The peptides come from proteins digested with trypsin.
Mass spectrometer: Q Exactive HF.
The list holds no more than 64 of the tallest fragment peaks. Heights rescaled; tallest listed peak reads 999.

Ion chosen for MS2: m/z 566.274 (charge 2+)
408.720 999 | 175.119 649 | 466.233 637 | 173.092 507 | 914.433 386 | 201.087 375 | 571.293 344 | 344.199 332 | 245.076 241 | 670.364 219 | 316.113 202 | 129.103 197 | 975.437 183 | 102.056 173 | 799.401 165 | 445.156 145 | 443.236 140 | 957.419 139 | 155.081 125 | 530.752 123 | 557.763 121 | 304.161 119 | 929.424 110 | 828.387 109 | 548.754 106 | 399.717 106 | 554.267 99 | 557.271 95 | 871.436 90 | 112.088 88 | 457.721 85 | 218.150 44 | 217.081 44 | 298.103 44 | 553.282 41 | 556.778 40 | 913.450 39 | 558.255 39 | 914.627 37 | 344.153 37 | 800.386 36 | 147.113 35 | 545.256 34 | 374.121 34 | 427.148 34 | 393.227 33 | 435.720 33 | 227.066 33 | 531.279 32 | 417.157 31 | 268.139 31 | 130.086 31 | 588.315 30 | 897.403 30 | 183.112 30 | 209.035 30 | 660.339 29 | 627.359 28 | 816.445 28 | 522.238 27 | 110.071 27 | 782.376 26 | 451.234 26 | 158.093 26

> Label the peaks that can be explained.
y6++ at 408.720, y1 at 175.119, y7++ at 466.233, a2 at 173.092, y7-NH3 at 914.433, b2 at 201.087, y4-NH3 at 571.293, y5++ at 344.199, internal-ED at 245.076, y5-NH3 at 670.364, b3 at 316.113, imm. E at 102.056, y6-NH3 at 799.401, b4 at 445.156, y3-NH3 at 443.236, b8 at 957.419, y8++ at 530.752, parent-NH3++ at 557.763, y2 at 304.161, b7 at 828.387, y6-H2O++ at 399.717, parent-H2O++ at 557.271, imm. R-NH3 at 112.088, y7-NH3++ at 457.721, internal-ED-CO at 217.081, b3-H2O at 298.103, y7-H2O at 913.450, a7 at 800.386, internal-EDE at 374.121, b4-H2O at 427.148, internal-ED-H2O at 227.066, y4 at 588.315, y8-NH3++ at 522.238, y1-NH3 at 158.093

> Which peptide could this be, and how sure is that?
AEDEVQRER (0.99)